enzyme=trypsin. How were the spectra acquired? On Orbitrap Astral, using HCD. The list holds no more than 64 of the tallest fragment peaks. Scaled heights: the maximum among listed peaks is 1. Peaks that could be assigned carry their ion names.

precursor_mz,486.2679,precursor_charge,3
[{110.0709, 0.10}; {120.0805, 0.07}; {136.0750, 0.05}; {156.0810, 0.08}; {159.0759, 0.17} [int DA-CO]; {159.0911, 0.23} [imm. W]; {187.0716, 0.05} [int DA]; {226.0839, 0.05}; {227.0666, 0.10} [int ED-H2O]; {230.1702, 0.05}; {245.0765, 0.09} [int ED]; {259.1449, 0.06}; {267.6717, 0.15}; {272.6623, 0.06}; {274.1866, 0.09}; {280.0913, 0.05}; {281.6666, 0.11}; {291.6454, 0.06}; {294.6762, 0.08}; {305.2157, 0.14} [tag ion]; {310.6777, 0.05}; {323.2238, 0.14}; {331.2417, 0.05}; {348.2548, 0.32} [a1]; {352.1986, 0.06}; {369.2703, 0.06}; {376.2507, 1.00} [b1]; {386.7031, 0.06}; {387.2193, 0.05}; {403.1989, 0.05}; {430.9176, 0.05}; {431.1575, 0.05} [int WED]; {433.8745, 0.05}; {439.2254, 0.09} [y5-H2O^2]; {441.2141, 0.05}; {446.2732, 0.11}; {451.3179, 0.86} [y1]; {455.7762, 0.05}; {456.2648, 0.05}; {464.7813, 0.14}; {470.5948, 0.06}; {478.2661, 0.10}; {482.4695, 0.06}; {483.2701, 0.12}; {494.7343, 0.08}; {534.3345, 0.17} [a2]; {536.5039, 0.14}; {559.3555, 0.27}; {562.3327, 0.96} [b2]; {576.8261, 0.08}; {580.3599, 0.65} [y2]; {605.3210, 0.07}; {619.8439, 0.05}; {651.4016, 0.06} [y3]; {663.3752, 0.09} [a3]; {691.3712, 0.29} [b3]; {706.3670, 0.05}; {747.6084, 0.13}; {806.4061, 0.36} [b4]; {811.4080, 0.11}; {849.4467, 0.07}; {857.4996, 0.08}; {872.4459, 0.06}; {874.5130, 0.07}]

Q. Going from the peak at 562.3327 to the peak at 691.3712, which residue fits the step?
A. Subtraction gives 129.0385, which matches the residue mass of glutamate (E) (129.0426).

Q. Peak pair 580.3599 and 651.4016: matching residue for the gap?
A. The difference is 71.0417, which corresponds to alanine (A), residue mass 71.0371.

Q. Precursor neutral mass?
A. (m/z − 1.00728) × 3 = 1455.782 Da.

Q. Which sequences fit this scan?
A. {"[+304.2071]-AWEDAEK[+304.2071]": "99%"}

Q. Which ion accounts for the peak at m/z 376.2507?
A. The peak at m/z 376.2507 belongs to b1, i.e. the first residue (A), charge 1+.

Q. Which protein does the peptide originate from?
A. Neurocan core protein (NCAN, O14594), residues 1108 to 1114.

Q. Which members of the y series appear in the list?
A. y1, y2 and y3.

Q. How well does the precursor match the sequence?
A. The calculated m/z comes out at 486.2691, for an error of -2.5 ppm.